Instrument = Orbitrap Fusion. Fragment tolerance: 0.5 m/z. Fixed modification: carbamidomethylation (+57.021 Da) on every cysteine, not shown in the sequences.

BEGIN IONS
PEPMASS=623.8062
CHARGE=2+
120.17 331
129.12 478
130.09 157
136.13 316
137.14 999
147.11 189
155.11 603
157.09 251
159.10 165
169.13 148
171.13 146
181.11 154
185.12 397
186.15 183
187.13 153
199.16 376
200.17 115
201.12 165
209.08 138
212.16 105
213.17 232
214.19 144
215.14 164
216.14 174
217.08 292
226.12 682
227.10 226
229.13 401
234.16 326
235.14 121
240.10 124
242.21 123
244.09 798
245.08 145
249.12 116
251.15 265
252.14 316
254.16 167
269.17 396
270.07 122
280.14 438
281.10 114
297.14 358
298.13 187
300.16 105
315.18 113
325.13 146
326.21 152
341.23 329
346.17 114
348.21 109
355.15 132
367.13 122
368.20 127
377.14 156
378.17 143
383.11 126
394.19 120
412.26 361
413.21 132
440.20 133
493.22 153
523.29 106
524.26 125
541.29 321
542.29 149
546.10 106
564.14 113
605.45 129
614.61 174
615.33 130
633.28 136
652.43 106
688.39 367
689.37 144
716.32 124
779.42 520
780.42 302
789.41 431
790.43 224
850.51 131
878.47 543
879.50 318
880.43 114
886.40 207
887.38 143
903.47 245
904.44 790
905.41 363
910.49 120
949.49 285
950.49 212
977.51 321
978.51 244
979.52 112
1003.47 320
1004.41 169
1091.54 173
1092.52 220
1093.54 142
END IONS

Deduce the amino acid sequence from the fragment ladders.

The precursor sits at m/z 623.8062 with charge 2+, so the neutral mass is 1245.598 Da.

y series, C-terminal residue first, counted from water plus a proton (19.018):
y 155.11: +136.09 = an open gap
y 254.16: +99.05 = V
y 341.23: +87.07 = S
y 412.26: +71.03 = A
y 541.29: +129.03 = E
y 688.39: +147.10 = F
y 789.41: +101.02 = T
y 904.44: +115.03 = D
y 1003.47: +99.03 = V
Last y ion to whole peptide (MH+): 243.14 = a gap that fits D + K/Q, or E + N, or G + W, or R + S (order open)

The b series is read from the N-terminus and starts from a proton (1.007):
b2 244.09: +243.08 = a gap that fits D + K/Q, or E + N, or G + W, or R + S (order open)
b 1092.52: +848.43 = an open gap
Spacing between the final b ion and MH+ minus water: 136.07 = an open gap

Sequence with mass gaps: <gap 243.08>VDTFEASV<gap 136.09>.

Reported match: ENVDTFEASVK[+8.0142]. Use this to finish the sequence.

243.08: EN, 243.086 by calculation
136.09: K[+8.0142], 136.109 by calculation
The whole peptide comes to 1245.597 Da, against 1245.598 measured.

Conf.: 99%
Peak annotations: 155.11 -> y1 | 254.16 -> y2 | 341.23 -> y3 | 412.26 -> y4 | 541.29 -> y5 | 688.39 -> y6 | 789.41 -> y7 | 904.44 -> y8 | 1003.47 -> y9 | 244.09 -> b2 | 1092.52 -> b10 | 137.14 -> y1-H2O | 523.29 -> y5-H2O | 524.26 -> y5-NH3 | 886.40 -> y8-H2O | 226.12 -> b2-H2O | 325.13 -> b3-H2O | 326.21 -> b3-NH3 | 440.20 -> b4-H2O | 216.14 -> a2 | 315.18 -> a3 | 120.17 -> Imm-F | 413.21 -> y4 iso1 | 542.29 -> y5 iso1 | 689.37 -> y6 iso1 | 790.43 -> y7 iso1 | 905.41 -> y8 iso1 | 1004.41 -> y9 iso1 | 1093.54 -> b10 iso1